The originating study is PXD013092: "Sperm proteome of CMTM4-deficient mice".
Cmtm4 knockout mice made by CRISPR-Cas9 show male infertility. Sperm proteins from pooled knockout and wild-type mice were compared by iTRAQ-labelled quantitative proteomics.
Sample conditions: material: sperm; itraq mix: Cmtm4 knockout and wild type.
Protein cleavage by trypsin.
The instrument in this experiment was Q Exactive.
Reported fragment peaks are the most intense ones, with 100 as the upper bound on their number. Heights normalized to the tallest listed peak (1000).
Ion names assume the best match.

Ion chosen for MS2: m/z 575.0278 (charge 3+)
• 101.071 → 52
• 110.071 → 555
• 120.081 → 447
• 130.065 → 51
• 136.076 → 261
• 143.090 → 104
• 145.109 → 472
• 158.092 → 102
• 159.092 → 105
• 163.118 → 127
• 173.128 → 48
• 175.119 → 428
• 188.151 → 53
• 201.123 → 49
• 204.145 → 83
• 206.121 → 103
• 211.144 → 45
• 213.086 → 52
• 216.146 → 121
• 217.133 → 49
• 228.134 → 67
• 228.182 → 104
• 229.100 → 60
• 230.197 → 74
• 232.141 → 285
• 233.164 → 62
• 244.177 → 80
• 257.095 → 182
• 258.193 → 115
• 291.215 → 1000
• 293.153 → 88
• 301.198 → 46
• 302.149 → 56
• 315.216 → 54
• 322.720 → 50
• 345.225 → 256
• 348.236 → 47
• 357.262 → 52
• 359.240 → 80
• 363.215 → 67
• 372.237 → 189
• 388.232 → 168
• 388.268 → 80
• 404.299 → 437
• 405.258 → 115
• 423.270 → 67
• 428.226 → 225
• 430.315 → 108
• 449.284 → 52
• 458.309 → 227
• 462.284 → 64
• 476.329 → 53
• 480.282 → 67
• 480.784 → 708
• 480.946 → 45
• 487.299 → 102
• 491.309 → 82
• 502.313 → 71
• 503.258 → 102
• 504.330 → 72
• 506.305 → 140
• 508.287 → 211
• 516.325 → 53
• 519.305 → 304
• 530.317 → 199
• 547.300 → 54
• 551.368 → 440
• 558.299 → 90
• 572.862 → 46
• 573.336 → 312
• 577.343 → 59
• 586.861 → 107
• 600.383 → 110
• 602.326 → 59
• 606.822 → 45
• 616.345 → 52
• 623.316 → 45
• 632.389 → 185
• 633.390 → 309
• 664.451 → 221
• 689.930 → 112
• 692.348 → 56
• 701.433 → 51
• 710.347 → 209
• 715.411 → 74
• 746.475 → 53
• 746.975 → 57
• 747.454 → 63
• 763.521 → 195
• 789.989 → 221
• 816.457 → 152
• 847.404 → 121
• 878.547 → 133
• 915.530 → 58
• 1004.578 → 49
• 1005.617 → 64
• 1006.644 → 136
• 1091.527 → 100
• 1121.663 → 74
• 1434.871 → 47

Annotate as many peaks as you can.
120.08 is Imm-F | 145.11 is intact tag | 204.15 is a1 | 232.14 is b1 | 291.22 is y1 | 345.23 is b2 | 388.23 is int. N(deam)K(itraq4) | 404.30 is y2 | 423.27 is b5++ | 430.32 is a3 | 458.31 is b3 | 480.78 is b6++ | 487.30 is int. K(itraq4)DV | 503.26 is int. N(deam)K(itraq4)D | 530.32 is b7++ | 551.37 is y3 | 573.34 is b4 | 586.86 is b8++ | 600.38 is int. K(itraq4)DVI | 602.33 is int. N(deam)K(itraq4)DV | 616.35 is int. LN(deam)K(itraq4)D | 633.39 is y8++ | 664.45 is y4 | 689.93 is y9++ | 746.48 is y10++ | 746.98 is y10++ iso1 | 763.52 is y5 | 878.55 is y6

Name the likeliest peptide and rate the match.
(itraq4)-SLLN(deam)K(itraq4)DVIFLK(itraq4) (99%)